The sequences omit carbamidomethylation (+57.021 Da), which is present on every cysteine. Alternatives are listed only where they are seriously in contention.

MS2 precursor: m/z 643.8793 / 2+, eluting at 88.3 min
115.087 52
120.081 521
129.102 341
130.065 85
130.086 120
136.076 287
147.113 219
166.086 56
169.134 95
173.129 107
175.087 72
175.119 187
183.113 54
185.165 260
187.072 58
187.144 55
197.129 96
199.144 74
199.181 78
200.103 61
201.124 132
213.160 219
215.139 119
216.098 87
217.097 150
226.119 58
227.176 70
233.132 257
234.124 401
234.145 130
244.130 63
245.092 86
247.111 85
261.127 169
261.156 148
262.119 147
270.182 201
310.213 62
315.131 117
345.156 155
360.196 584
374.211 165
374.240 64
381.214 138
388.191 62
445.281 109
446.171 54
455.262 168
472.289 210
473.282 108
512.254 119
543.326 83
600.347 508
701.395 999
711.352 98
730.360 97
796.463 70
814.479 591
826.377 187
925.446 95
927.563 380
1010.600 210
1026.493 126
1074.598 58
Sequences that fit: {"LVM(ox)LLTGAPSIR": 0.99}
Modifications: oxidation on M3; Chemical formula: C57H103N15O16S; Theoretical neutral mass: 1285.7428 Da; Bond coverage: 8 of 11; Organism: Fusobacterium nucleatum; Precursor neutral mass: 1285.744 Da; Residues whose order the peaks leave open: L1-V2, P9-I11
Peaks accounted for:
115.087 52 n/a
120.081 521 n/a
129.102 341 n/a
130.065 85 n/a
130.086 120 n/a
136.076 287 n/a
147.113 219 n/a
166.086 56 n/a
169.134 95 n/a
173.129 107 int SI-CO
175.087 72 n/a
175.119 187 y1
183.113 54 int SI-H2O
185.165 260 a2
187.072 58 n/a
187.144 55 int LT-CO
197.129 96 int LT-H2O
199.144 74 n/a
199.181 78 int LL-CO
200.103 61 n/a
201.124 132 int SI
213.160 219 b2
215.139 119 int LT
216.098 87 n/a
217.097 150 n/a
226.119 58 int GAP
227.176 70 int LL
233.132 257 int M(ox)L-CO
234.124 401 n/a
234.145 130 n/a
244.130 63 n/a
245.092 86 n/a
247.111 85 int VM(ox)
261.127 169 int M(ox)L
261.156 148 n/a
262.119 147 n/a
270.182 201 n/a
310.213 62 n/a
315.131 117 n/a
345.156 155 n/a
360.196 584 b3
374.211 165 int M(ox)LL
374.240 64 n/a
381.214 138 n/a
388.191 62 n/a
445.281 109 n/a
446.171 54 n/a
455.262 168 n/a
472.289 210 y4
473.282 108 b4
512.254 119 n/a
543.326 83 y5
600.347 508 y6
701.395 999 y7
711.352 98 n/a
730.360 97 n/a
796.463 70 y8-H2O
814.479 591 y8
826.377 187 n/a
925.446 95 n/a
927.563 380 y9
1010.600 210 y10-CH4SO
1026.493 126 n/a
1074.598 58 y10
Another precursor seems to contribute: NFTVDAQMFSK (2+, m/z 644.31): 147.113 y1, 234.145 y2, 262.119 b2, 381.214 y3, 512.254 y4, 711.352 y6, 826.377 y7, 925.446 y8, 1026.493 y9

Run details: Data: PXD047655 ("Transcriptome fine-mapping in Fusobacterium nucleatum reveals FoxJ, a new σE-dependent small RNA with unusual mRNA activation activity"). In terms of species, the sample is from Fusobacterium nucleatum subsp. nucleatum ATCC 23726. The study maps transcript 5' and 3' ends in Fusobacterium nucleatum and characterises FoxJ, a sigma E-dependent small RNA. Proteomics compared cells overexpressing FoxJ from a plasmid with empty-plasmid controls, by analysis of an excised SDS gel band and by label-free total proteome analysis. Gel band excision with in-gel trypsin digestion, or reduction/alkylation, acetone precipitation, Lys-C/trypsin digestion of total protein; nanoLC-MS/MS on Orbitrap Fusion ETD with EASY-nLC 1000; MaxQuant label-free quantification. Sample conditions: strain: ATCC 23726; material: cells; genome: NZ_CP028109.1. The sample was digested using trypsin. Data were collected with HCD fragmentation on Orbitrap Fusion.